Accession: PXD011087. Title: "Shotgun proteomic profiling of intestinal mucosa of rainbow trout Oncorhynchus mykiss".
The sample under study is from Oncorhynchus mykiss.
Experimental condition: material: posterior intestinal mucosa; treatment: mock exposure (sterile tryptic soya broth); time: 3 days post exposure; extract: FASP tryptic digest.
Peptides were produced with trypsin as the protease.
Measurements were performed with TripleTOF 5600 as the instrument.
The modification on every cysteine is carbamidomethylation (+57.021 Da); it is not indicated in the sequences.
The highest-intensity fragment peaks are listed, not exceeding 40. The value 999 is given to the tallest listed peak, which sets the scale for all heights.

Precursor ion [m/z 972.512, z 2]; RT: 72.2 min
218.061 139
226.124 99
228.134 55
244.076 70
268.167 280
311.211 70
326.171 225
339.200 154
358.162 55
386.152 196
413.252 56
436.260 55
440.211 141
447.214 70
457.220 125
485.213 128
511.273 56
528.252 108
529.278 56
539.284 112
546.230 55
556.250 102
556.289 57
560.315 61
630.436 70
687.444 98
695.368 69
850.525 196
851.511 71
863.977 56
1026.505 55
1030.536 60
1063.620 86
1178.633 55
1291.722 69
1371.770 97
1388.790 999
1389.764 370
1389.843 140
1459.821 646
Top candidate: GCPAVAPIDNVYGTLGLVK (highly likely, 90%)
Mods: only the fixed ones
Chemical formula: C87H142N22O26S
Monoisotopic mass: 1943.0186 Da
Backbone bonds with an ion: 8 of 18
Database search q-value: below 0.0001
Order taken from the database: G1-C2, P3-A4, N10-Y12, G13-K19
Peak annotations: y7 at 687.44; y10 at 1063.62; y11 at 1178.63; y12 at 1291.72; y13 at 1388.79; y14 at 1459.82; y17 2+ at 863.98; b2 at 218.06; b4 at 386.15; b5 at 485.21; b6 at 556.25; y13-NH3 at 1371.77; internal-PAV at 268.17; internal-PID at 326.17; internal-PAVAP at 436.26; internal-PIDNV at 539.28